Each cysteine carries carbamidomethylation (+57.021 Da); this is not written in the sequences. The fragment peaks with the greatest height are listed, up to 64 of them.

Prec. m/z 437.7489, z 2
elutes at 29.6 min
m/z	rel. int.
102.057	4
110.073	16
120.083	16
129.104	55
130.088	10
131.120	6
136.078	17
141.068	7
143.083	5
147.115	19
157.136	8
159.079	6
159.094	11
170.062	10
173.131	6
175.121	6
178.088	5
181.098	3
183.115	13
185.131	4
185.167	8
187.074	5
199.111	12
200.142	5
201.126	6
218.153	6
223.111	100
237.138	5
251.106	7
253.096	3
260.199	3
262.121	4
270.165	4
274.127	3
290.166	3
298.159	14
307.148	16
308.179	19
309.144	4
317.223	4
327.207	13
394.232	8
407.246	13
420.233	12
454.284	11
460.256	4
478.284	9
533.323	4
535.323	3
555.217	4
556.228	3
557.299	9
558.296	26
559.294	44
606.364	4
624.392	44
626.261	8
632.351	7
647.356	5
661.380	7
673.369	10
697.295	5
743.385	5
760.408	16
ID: SYGIHVAK, 0.99
Formula: C40H63N11O11; Intensity explained: 46%; Backbone bonds with an ion: 6 of 7; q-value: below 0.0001; Neutral mass: 873.483 Da; Order not fixed by the main ion series: G3-I4
Fragment annotation: 223.111 is a(2), 129.104 is y(1)-H2O, 624.392 is y(6), 147.115 is y(1), 308.179 is int GIH, 136.078 is imm(Y), 110.073 is imm(H), 407.246 is int GIHV, 454.284 is y(4), 130.088 is y(1)-NH3, 394.232 is y(7)++, 251.106 is b(2), 201.126 is y(2)-NH3, 218.153 is y(2), 200.142 is y(2)-H2O, 317.223 is y(3)

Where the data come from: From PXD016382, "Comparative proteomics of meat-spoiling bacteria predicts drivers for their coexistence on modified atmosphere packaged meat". Recorded for this sample: material: bacterial cells; medium: meat simulation medium; time: exponential growth phase. Proteins were proteolysed with trypsin. Data were collected with HCD fragmentation on Q Exactive HF-X.